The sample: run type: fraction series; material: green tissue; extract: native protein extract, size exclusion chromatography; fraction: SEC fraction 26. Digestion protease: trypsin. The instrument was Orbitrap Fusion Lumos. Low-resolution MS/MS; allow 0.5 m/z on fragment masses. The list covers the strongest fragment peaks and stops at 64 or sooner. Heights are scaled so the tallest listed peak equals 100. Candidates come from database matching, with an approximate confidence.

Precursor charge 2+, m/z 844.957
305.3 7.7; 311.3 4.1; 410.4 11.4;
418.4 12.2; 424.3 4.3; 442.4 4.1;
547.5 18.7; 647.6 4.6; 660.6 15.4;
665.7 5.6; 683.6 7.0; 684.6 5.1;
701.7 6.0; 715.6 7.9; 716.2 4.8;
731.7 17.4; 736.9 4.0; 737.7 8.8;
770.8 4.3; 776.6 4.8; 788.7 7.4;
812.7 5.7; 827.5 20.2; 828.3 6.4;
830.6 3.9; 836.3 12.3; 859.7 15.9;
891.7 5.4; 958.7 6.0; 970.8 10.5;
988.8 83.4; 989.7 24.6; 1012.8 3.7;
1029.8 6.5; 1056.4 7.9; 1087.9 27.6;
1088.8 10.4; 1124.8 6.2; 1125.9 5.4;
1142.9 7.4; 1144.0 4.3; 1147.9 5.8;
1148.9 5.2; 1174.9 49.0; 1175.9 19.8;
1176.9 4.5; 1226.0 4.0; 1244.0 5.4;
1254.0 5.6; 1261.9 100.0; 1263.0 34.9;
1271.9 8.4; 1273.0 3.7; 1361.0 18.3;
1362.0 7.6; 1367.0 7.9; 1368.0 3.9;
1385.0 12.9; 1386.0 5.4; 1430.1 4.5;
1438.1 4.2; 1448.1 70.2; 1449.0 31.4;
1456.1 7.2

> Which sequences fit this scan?
1. LQSVSSVEQALEIASK 99%

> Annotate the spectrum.
305.3 (y3) | 418.4 (y4) | 547.5 (y5) | 660.6 (y6) | 731.7 (y7) | 859.7 (y8) | 988.8 (y9) | 1087.9 (y10) | 1174.9 (y11) | 1261.9 (y12) | 1361.0 (y13) | 1448.1 (y14) | 788.7 (y15 2+) | 701.7 (b7) | 830.6 (b8) | 958.7 (b9) | 1029.8 (b10) | 1142.9 (b11) | 1271.9 (b12) | 1385.0 (b13) | 1456.1 (b14) | 970.8 (y9-H2O) | 1430.1 (y14-H2O) | 410.4 (b4-H2O) | 683.6 (b7-H2O) | 812.7 (b8-H2O) | 1012.8 (b10-NH3) | 1124.8 (b11-H2O) | 1254.0 (b12-H2O) | 1367.0 (b13-H2O) | 1438.1 (b14-H2O) | 836.3 (precursor-H2O 2+) | 989.7 (y9 iso1) | 1088.8 (y10 iso1) | 1144.0 (b11 iso1) | 1175.9 (y11 iso1) | 1263.0 (y12 iso1) | 1273.0 (b12 iso1) | 1362.0 (y13 iso1) | 1386.0 (b13 iso1) | 1449.0 (y14 iso1)

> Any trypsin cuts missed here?
Zero missed sites.